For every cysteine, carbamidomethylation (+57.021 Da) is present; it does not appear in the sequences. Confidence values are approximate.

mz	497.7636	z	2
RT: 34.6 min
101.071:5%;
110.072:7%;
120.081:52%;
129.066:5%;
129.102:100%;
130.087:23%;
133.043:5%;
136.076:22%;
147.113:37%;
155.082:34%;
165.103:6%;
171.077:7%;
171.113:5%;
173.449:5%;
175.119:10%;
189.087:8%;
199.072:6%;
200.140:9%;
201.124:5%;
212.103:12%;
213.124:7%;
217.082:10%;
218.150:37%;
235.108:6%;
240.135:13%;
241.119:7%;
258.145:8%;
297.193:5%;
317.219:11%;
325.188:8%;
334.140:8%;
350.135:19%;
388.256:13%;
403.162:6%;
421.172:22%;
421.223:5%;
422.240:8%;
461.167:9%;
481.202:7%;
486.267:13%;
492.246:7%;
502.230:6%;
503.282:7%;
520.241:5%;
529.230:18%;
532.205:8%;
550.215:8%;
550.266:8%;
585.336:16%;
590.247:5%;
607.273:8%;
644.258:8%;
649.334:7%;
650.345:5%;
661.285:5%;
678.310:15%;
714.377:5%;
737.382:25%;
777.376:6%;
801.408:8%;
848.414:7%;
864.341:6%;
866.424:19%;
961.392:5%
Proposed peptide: KESFDAVAK (confidence 99%)
Modifications: none
Error: -0.5 ppm
Share of listed intensity explained: 59%
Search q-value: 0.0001
Species: Fusobacterium nucleatum
Precursor neutral mass: 993.513 Da
Stretches of unproven order: none
Peak annotations: 120.081 immonium F; 129.102 y1-H2O; 130.087 y1-NH3; 147.113 y1; 200.140 y2-H2O; 201.124 y2-NH3; 218.150 y2; 240.135 b2-H2O; 241.119 b2-NH3; 258.145 b2; 317.219 y3; 334.140 int(FDA); 350.135 int(SFD); 388.256 y4; 421.172 int(SFDA); 492.246 b4; 503.282 y5; 590.247 b5-NH3; 607.273 b5; 650.345 y6; 661.285 b6-NH3; 678.310 b6; 737.382 y7; 777.376 b7; 848.414 b8; 866.424 y8

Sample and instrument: Species sampled: Fusobacterium nucleatum subsp. nucleatum ATCC 23726. Experimental condition: strain: ATCC 23726; material: cells; genome: NZ_CP028109.1. Digest: trypsin. Mass spectrometer Orbitrap Fusion, fragmentation HCD.